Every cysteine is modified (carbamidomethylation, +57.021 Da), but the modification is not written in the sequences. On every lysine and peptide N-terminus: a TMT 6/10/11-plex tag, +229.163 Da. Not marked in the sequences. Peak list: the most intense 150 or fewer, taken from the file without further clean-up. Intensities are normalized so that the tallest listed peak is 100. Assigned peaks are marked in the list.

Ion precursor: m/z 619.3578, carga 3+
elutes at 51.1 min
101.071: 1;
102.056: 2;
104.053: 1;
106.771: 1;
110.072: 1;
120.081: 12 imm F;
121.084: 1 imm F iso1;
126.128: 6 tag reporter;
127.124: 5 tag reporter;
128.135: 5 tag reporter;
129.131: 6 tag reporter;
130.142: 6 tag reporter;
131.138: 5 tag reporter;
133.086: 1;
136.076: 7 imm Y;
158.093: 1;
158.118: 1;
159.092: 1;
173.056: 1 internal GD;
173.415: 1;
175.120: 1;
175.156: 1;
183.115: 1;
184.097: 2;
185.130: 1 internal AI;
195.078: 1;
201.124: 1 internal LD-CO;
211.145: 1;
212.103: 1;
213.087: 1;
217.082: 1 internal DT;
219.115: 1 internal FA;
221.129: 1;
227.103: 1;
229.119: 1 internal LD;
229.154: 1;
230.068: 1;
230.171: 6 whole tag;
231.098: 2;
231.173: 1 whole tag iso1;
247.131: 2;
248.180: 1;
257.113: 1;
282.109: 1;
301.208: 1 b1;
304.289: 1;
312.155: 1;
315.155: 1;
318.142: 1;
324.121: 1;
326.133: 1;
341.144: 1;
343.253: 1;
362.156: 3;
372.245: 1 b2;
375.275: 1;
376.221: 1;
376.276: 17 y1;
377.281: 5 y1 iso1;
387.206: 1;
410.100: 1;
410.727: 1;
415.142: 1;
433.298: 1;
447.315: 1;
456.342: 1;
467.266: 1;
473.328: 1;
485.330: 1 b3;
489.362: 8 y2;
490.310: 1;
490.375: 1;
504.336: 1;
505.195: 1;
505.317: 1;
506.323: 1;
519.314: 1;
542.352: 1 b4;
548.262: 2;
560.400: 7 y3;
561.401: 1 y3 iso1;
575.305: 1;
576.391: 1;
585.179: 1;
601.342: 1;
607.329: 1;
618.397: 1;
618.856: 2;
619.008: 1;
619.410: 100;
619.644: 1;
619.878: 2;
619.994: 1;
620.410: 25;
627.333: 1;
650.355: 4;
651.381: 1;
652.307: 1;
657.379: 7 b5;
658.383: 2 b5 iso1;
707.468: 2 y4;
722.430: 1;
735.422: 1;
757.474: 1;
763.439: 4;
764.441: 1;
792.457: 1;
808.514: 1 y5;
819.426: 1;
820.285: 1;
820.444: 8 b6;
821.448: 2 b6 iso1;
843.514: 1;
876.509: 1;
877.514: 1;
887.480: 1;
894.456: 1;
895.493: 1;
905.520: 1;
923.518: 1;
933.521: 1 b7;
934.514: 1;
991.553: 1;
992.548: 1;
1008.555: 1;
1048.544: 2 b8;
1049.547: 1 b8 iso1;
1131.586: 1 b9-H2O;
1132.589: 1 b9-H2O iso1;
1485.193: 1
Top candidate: AAIGDYLDTFALK
Est. probability: 0.99
Molecular formula: C81[13C]8H140N16[15N]2O24 | Monoisotopic mass: 1855.0497 Da | Precursor mass error: +1.0 ppm | Bonds covered: 12 of 12 | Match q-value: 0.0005 | Protein match: Sorting nexin-30 (Snx30, A0A0G2JUF2) | Observed mass: 1855.052 Da | Order not shown by the fragments: none

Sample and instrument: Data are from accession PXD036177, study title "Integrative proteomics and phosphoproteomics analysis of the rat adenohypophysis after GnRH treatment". The sample originates from Rattus norvegicus. Cleavage enzyme: trypsin. Instrument: Q Exactive HF; fragmentation: HCD.